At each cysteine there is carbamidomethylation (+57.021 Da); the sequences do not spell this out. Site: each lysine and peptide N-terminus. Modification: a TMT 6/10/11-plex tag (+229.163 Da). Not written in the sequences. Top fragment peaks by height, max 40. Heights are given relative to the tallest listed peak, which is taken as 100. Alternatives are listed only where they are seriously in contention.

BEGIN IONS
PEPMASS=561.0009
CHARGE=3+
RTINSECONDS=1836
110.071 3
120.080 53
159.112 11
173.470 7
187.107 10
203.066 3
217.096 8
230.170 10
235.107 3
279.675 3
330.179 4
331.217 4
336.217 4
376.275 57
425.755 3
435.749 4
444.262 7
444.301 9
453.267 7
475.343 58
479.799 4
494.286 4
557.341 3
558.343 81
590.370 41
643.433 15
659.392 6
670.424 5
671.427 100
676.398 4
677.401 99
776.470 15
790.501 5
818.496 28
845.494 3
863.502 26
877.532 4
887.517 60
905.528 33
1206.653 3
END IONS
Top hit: TLNLFSVSDVK (99%)
Backbone bonds with an ion: 10 of 10
Protein match: Eukaryotic translation initiation factor 3 subunit B (PRT1, G0RXS6)
Peaks accounted for: 120.080 (Imm-F), 159.112 (internal SV-CO), 187.107 (internal SV), 203.066 (internal SD), 217.096 (internal FS-H2O), 230.170 (intact tag), 235.107 (internal FS), 331.217 (b(1)), 376.275 (y(1)), 444.301 (b(2)), 475.343 (y(2)), 558.343 (b(3)), 590.370 (y(3)), 643.433 (a(4)), 659.392 (y(4)-H2O), 671.427 (b(4)), 677.401 (y(4)), 776.470 (y(5)), 790.501 (a(5)), 818.496 (b(5)), 845.494 (y(6)-H2O), 863.502 (y(6)), 877.532 (a(6)), 887.517 (b(6)-H2O), 905.528 (b(6)), 1206.653 (b(9))

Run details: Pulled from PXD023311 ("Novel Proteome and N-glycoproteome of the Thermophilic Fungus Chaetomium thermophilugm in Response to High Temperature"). Species of origin: Thermochaetoides thermophila. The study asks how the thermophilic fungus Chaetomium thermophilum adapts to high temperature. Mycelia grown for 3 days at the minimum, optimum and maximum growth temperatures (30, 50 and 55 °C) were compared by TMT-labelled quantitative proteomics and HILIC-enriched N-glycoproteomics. Conditions of this sample: strain: CGMCC 3.17990; material: mycelium; medium: CCM medium; time: 3 days growth; temperature: 30, 50 and 55 °C mixed in one TMT set; fraction: 1. The peptides result from digestion with trypsin. For these measurements the instrument was Q Exactive Plus and fragmentation was done by HCD.